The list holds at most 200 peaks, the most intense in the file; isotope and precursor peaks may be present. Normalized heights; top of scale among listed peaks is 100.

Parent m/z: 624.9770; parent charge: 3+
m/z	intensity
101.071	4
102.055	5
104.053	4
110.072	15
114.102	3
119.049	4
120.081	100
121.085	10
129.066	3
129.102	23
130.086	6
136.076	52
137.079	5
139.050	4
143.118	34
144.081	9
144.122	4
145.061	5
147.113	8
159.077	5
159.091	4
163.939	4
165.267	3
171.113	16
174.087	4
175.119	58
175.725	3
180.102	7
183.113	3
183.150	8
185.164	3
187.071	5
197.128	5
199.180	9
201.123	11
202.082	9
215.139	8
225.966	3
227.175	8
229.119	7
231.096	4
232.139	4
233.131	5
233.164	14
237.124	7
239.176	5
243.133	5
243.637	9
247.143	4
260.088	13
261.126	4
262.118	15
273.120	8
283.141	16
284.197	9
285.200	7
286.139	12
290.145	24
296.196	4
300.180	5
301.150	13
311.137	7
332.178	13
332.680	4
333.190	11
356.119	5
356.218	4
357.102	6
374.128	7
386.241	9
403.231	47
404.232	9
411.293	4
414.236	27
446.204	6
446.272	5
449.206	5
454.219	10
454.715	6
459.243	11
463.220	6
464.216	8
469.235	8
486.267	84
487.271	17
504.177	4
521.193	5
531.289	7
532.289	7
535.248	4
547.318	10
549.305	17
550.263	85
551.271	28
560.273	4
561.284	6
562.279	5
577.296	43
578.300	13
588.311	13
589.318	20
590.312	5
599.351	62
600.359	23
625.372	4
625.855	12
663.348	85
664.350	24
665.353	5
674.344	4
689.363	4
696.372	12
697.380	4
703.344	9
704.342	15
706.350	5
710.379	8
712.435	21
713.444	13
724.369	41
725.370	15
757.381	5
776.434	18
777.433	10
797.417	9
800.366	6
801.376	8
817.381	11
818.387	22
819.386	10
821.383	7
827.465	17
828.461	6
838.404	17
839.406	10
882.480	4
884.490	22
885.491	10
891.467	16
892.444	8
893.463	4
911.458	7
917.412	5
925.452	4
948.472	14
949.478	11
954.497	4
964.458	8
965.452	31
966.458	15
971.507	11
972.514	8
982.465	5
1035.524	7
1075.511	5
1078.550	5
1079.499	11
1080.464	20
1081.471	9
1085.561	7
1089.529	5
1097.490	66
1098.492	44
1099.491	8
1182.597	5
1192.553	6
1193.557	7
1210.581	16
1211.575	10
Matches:
#1 KGDIYFNSGDLLM[Oxidation]IDR (confidence 99%)
Monoisotopic mass: 1871.9087 Da | Backbone bonds with an ion: 13 of 15 | Protein match: Long-chain fatty acid transport protein 2 (Slc27a2, O35488) | Precursor neutral mass: 1871.909 Da
Marked peaks:
F immonium: 120.081
y(5): 663.348
y(4): 550.263
y(4)-CH4SO: 486.267
b(10): 1097.490
y(5)-CH4SO: 599.351
y(1): 175.119
Y immonium: 136.076
y(3): 403.231
b(10) iso1: 1098.492
b(5): 577.296
b(6): 724.369
b(9)-NH3: 965.452
y(4) iso1: 551.271
b(4): 414.236
y(5) iso1: 664.350
y(2): 290.145
y(5)-CH4SO iso1: 600.359
y(8)-CH4SO: 884.490
y(6)-CH4SO: 712.435
b(10)-NH3: 1080.464
y(6): 776.434
b(7): 838.404
y(4)-CH4SO iso1: 487.271
a(5): 549.305
y(7)-CH4SO: 827.465
y(7): 891.467
b(11): 1210.581
b(3)-H2O: 283.141
int FN: 262.118
b(9)-NH3 iso1: 966.458
b(6) iso1: 725.370
y(8): 948.472
b(5) iso1: 578.300
int SGD: 260.088
y(5)²⁺: 332.178
y(6)-CH4SO iso1: 713.444
b(3): 301.150
a(6): 696.372
int GDI: 286.139
b(10)-H2O: 1079.499
y(8) iso1: 949.478
int DI-CO: 201.123
y(6) iso1: 777.433
b(11) iso1: 1211.575
y(8)-CH4SO iso1: 885.491
b(7) iso1: 839.406
b(8)-H2O²⁺: 454.219
F immonium iso1: 121.085
int NS: 202.082
y(3) iso1: 404.232
b(10)-NH3 iso1: 1081.471
int LL-CO: 199.180
a(4): 386.241
b(10) iso2: 1099.491
b(9)-H2O: 964.458
int LL: 227.175
y(2)-NH3: 273.120
int DI: 229.119
y(9): 1035.524
b(7)-NH3: 821.383
int NSGD: 374.128
int YF: 311.137
b(11)-NH3: 1193.557
y(10)-CH4SO: 1085.561
y(7)-CH4SO iso1: 828.461
b(8)²⁺: 463.220
b(11)-H2O: 1192.553
int GDIY: 449.206
y(5)-CH4SO²⁺: 300.180
int LM[Oxidation]-CO: 233.131
b(6)-H2O: 706.350
Y immonium iso1: 137.079
y(5) iso2: 665.353
int SG: 145.061
b(9): 982.465
y(5)²⁺ iso1: 332.680
int LM[Oxidation]: 261.126
b(8): 925.452
a(6) iso1: 697.380
M immonium: 104.053
int NS-CO: 174.087
b(5)-NH3: 560.273

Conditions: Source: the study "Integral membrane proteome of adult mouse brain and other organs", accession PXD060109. Sample organism: Mus musculus. Proteins were digested with trypsin.